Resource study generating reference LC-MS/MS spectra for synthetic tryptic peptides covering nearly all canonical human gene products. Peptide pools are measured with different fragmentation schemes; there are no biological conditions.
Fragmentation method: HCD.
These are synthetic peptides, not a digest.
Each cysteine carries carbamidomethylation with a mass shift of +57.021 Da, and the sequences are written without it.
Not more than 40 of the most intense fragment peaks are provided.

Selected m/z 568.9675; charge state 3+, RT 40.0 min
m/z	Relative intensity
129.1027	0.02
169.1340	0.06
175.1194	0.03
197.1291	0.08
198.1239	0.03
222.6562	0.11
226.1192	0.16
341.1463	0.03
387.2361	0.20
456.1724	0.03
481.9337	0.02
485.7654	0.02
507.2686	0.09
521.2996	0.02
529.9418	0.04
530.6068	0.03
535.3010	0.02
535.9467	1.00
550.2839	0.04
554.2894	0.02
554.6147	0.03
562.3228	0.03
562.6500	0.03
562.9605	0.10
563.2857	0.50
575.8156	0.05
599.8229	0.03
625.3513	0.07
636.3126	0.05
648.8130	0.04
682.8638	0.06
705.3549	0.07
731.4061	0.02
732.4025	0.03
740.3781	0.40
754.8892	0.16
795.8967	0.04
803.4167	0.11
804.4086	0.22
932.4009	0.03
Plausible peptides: {"VPVIKMGTGWEGFQR": 0.99}
Chemical formula: C78H121N21O20S | Monoisotopic mass: 1703.8817 Da | Error: -0.6 ppm | Intensity explained: 45% | Bonds covered: 7 of 14
Peak labels:
169.1340 → a2+
175.1194 → y1+
197.1291 → b2+
507.2686 → y4+
535.3010 → b10++
535.9467 → y14+++
562.9605 → precursor-H2O+++
599.8229 → b11++
636.3126 → y5+
648.8130 → y11++
705.3549 → y12++
754.8892 → y13++
803.4167 → y14++